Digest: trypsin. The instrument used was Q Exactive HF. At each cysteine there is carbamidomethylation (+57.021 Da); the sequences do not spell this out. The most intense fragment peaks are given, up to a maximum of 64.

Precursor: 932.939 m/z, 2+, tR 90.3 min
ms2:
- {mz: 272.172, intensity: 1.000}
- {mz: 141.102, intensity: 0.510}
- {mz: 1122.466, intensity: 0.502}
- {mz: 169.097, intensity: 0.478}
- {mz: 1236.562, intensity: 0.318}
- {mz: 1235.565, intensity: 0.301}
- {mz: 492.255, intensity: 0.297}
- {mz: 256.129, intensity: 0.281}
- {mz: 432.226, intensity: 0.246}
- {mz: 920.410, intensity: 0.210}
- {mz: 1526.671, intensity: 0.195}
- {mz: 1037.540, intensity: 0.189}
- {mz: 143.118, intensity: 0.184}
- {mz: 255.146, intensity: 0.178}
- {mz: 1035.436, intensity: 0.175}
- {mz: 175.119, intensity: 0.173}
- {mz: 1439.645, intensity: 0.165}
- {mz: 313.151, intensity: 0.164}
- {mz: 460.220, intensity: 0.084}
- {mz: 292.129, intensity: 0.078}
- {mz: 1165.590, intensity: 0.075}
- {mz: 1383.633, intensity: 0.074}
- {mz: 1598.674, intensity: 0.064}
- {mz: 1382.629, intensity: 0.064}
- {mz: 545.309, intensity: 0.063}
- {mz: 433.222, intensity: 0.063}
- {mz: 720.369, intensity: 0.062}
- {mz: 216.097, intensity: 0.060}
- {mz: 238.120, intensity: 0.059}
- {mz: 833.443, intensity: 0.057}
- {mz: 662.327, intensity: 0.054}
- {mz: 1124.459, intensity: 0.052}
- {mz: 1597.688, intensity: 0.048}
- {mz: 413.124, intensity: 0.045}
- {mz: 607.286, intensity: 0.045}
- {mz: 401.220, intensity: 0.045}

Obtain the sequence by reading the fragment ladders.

Precursor record: m/z 932.939 | charge 2+ | neutral mass 1863.863 Da.

We read the y series from the C-terminus, starting from water plus a proton (19.018):
y1 175.119: +156.101 = R
y2 272.172: +97.053 = P
y3 401.220: +129.048 = E
y5 662.327: +261.107 = perhaps F + N (order unknown)
y7 920.410: +258.083 = maybe E + E
y8 1035.436: +115.026 = D
y9 1122.466: +87.030 = S
y10 1235.565: +113.099 = L/I
y11 1382.629: +147.064 = F
y12 1439.645: +57.016 = G
y13 1526.671: +87.026 = S
Interval from the last y ion to the full peptide (MH+): 338.20 = an open gap

Combined: [gap 338.20]SGFLSD[gap 258.083][gap 261.107]EPR. These steps give only the mass of each gap. Any L could be I.

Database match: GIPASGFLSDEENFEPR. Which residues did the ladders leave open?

GIPA accounts for the 338.20 gap (calc. 338.195).
EE accounts for the 258.083 gap (calc. 258.085).
NF accounts for the 261.107 gap (calc. 261.111).
The whole peptide comes to 1863.864 Da, against 1863.863 measured.

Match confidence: 99%
Labelled peaks: y1+ (175.119), y2+ (272.172), y3+ (401.220), y5+ (662.327), y7+ (920.410), y8+ (1035.436), y9+ (1122.466), y10+ (1235.565), y11+ (1382.629), y12+ (1439.645), y13+ (1526.671), y14+ (1597.688), y2-NH3+ (255.146), a2+ (143.118), internal PA-CO (141.102), internal PA (169.097), internal ASG (216.097), internal PAS-H2O (238.120), internal PAS (256.129), internal SGF (292.129), internal PASG (313.151), internal PASGF (460.220), y10+ isotope (1236.562), y11+ isotope (1383.633)